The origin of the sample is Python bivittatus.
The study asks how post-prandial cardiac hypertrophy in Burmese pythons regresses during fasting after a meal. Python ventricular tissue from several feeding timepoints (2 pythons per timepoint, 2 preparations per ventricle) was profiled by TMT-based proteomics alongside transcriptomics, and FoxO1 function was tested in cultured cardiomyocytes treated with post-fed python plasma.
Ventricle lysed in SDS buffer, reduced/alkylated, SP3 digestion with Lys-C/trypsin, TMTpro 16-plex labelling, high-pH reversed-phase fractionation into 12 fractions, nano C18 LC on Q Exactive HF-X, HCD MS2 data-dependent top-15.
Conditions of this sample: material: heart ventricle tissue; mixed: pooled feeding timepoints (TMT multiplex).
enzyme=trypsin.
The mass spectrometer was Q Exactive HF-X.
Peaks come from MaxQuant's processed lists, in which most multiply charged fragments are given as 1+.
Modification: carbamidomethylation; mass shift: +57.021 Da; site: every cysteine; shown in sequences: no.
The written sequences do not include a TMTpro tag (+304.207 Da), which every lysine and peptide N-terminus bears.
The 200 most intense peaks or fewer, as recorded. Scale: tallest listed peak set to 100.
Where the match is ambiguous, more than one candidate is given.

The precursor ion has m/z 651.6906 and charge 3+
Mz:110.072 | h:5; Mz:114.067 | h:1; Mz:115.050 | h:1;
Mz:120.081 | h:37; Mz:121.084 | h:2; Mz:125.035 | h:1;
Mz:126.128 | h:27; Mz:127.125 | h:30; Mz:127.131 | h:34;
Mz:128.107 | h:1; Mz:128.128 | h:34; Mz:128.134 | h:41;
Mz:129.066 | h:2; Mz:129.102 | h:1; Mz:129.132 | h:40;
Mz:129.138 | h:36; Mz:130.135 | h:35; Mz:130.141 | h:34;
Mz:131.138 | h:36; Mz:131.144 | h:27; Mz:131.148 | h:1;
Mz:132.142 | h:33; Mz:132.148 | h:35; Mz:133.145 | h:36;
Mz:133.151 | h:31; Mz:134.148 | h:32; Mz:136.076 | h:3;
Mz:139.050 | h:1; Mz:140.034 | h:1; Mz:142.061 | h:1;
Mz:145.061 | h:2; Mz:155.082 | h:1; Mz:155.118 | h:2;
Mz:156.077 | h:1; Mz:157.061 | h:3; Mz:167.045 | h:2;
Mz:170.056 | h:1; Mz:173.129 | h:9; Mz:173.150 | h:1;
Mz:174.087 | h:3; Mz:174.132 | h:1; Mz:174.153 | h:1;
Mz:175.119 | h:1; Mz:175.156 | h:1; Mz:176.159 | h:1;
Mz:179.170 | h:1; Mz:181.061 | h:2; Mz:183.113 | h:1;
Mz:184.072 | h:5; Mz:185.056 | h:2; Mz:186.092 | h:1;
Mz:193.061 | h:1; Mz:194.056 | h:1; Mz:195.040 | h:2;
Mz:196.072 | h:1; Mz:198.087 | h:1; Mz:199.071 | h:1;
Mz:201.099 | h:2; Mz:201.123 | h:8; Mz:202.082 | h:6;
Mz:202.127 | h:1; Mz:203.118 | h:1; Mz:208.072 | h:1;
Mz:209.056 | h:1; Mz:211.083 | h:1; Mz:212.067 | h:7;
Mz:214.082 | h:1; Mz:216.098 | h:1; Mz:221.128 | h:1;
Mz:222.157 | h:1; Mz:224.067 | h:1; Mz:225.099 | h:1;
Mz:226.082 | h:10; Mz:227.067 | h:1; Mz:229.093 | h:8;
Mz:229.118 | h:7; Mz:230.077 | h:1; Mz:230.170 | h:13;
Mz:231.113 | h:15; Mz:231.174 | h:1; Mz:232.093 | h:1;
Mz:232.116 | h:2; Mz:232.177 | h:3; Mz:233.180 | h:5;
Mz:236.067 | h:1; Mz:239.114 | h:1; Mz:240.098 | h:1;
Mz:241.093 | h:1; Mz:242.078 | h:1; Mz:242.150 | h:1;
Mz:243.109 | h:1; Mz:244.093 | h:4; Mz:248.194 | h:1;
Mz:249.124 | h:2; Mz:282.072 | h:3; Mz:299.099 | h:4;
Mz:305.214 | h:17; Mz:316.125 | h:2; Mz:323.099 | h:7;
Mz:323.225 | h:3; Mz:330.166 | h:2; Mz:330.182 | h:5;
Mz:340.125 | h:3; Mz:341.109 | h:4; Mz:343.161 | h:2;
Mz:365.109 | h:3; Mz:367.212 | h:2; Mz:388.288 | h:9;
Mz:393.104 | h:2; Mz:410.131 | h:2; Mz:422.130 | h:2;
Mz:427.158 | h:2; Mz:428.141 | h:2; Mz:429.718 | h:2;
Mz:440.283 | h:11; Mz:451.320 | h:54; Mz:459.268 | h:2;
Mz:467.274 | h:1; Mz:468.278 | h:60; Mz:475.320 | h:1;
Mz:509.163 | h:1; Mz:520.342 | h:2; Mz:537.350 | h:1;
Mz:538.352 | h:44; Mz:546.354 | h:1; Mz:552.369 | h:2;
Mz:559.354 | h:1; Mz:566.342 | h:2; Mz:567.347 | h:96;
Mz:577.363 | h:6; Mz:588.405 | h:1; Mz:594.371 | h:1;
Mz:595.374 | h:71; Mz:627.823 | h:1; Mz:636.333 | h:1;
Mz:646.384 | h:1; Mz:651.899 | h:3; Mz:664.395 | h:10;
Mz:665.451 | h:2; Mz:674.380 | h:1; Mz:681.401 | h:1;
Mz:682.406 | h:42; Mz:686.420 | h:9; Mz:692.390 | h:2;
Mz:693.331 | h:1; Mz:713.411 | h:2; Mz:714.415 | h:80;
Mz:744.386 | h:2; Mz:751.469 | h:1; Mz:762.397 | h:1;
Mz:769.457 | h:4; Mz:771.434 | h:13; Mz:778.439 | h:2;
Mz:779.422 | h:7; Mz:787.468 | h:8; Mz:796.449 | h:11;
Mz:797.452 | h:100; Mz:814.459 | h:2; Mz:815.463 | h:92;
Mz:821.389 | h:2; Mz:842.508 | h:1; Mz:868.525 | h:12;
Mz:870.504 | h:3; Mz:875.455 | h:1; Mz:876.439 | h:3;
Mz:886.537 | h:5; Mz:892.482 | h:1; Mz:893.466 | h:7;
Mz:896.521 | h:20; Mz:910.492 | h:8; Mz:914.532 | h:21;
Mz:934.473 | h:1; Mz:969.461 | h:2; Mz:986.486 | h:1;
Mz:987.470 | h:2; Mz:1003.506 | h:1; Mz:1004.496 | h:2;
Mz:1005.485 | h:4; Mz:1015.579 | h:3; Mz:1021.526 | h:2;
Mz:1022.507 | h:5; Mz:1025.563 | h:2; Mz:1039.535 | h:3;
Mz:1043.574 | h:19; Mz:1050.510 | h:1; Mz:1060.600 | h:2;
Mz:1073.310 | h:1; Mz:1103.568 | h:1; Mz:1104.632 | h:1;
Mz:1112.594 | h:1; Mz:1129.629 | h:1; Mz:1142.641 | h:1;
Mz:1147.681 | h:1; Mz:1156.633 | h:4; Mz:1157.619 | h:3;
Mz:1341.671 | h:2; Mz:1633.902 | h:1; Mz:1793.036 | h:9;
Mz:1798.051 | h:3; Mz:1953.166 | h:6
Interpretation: YVFTVENNSGSK (very high, 99%)
Elemental formula: C75[13C]14H139N17[15N]4O27 | Calculated mass: 1952.0500 Da | Precursor error: -0.0 ppm | Backbone bonds with an ion: 11 of 11 | Protein: Titin (TTN, A0A9F5I8Y1) | Protein positions: 27719-27730 | Species: Python bivittatus | Observed mass: 1952.050 Da | Order taken from the database: none
Identified fragments: 797.45 [b4-H2O+], 567.35 [b2+], 815.46 [b4+], 714.42 [b3+], 595.37 [y3+], 468.28 [b1+], 451.32 [y1+], 538.35 [y2+], 682.41 [y4+], 128.13 [reporter], 129.13 [reporter], 120.08 [F immonium], 129.14 [reporter], 133.15 [reporter], 131.14 [reporter], 130.14 [reporter], 132.15 [reporter], 130.14 [reporter], 127.13 [reporter], 128.13 [reporter], 132.14 [reporter], 134.15 [reporter], 133.15 [reporter], 127.13 [reporter], 131.14 [reporter], 126.13 [reporter], 914.53 [b5+], 896.52 [b5-H2O+], 1043.57 [b6+], 305.21 [whole tag], 231.11 [internal FT-H2O], 440.28 [a1+], 796.45 [y5+], 226.08 [internal EN-H2O], 664.40 [y4-H2O+], 173.13 [internal TV-CO], 686.42 [a3+], 201.12 [internal TV], 229.09 [internal NN], 910.49 [y6+], 787.47 [a4+], 779.42 [y5-NH3+], 893.47 [y6-NH3+], 229.12 [internal VE], 577.36 [y3-H2O+], 202.08 [internal NS], 1022.51 [y7-NH3+], 886.54 [a5+], 184.07 [internal NS-H2O], 244.09 [internal EN], 1157.62 [b7+], 136.08 [Y immonium], 1039.54 [y7+], 174.09 [internal NS-CO], 1015.58 [a6+], 1025.56 [b6-H2O+], 121.08 [F immonium isotope], 520.34 [y2-H2O+], 316.13 [internal NNS], 201.10 [internal NN-CO], 343.16 [internal VEN], 249.12 [internal FT], 1341.67 [b9-NH3+], 330.17 [internal TVE], 778.44 [y5-H2O+], 232.12 [internal FT-H2O isotope], 145.06 [internal SG], 1021.53 [y7-H2O+], 183.11 [internal TV-H2O], 214.08 [internal SGS-H2O], 221.13 [internal FT-CO], 892.48 [y6-H2O+], 216.10 [internal EN-CO], 232.09 [internal SGS], 174.13 [internal TV-CO isotope], 131.15 [reporter], 202.13 [internal TV isotope], 1129.63 [a7+]